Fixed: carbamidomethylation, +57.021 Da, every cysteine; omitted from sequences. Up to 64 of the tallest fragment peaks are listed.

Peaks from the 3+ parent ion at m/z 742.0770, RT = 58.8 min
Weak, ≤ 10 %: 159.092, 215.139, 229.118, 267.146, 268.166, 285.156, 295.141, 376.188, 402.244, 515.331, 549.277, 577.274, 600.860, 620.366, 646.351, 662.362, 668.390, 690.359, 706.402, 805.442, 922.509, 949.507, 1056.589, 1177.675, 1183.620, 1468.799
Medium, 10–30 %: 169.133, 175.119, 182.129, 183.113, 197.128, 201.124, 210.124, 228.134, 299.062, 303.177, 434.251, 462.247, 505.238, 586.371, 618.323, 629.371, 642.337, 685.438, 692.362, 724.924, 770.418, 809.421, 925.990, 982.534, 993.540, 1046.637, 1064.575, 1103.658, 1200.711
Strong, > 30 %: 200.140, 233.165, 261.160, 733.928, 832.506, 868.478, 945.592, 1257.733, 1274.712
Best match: LFLDPVAGHPLAALYQEITR, near certain
Modified residues: none | Calculated monoisotopic mass: 2223.2052 Da | Precursor error: +1.8 ppm | Protein match: Maltooligosyl trehalose synthase ((1, 4)-alpha-D-glucan 1-alpha-D-glucosylmutase) (treY, Q0RNX0) | Organism: Frankia alni | Observed mass: 2223.209 Da
Peaks accounted for: y(1) = 175.119, internal VAG = 228.134, a(2) = 233.165, b(2) = 261.160, internal PVA = 268.166, internal FLD = 376.188, internal PVAGH = 462.247, internal PLAALY = 629.371, y(5) = 646.351, y(14)^2 = 770.418, y(6) = 809.421, y(16)^2 = 868.478, y(7) = 922.509, y(17)^2 = 925.990, y(18)^2 = 982.534, y(8) = 993.540, y(9) = 1064.575, y(10) = 1177.675, y(11) = 1274.712, y(13) = 1468.799

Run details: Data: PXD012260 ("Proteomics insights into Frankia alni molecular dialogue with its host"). Sample source (organism): Frankia alni ACN14a. Sample details: strain: ACN14a. Digestion: trypsin. Instrument = Q Exactive.